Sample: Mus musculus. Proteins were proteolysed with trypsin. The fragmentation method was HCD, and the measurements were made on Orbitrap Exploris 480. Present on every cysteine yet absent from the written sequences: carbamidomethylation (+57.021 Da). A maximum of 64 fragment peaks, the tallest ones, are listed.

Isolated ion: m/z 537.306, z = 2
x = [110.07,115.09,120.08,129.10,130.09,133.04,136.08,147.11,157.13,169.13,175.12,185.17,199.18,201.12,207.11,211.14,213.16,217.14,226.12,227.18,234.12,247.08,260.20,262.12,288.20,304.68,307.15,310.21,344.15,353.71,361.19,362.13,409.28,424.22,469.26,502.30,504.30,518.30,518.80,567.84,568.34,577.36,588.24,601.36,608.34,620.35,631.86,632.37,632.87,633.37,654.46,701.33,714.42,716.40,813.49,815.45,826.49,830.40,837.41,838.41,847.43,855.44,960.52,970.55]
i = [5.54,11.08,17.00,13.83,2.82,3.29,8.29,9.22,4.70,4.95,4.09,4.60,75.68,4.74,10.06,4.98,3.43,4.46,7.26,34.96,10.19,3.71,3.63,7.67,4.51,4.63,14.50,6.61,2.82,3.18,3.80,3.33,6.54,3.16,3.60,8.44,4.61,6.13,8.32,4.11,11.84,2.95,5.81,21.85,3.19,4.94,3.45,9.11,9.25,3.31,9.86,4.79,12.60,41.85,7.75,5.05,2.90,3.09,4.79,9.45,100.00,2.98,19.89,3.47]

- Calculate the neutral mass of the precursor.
  The calculation (m/z − 1.00728) × 2 returns 1072.597 Da.

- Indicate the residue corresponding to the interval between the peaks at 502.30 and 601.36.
  Peak-to-peak difference 99.06; matches valine (V), residue mass 99.07.

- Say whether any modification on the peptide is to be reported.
  No, none.

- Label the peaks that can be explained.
  y1-18 = 129.10, y1-17 = 130.09, y1 = 147.11, a2 = 199.18, b2 = 227.18, internal MD = 247.08, y2 = 260.20, y7^2+ = 424.22, y4 = 502.30, y5 = 601.36, y6 = 716.40, y7-17 = 830.40, y7 = 847.43, y8 = 960.52

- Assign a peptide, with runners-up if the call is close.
  LLMDVNQLK, 99%

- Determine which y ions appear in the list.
  y1, y2, y4, y5, y6, y7 and y8.

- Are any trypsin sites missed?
  No.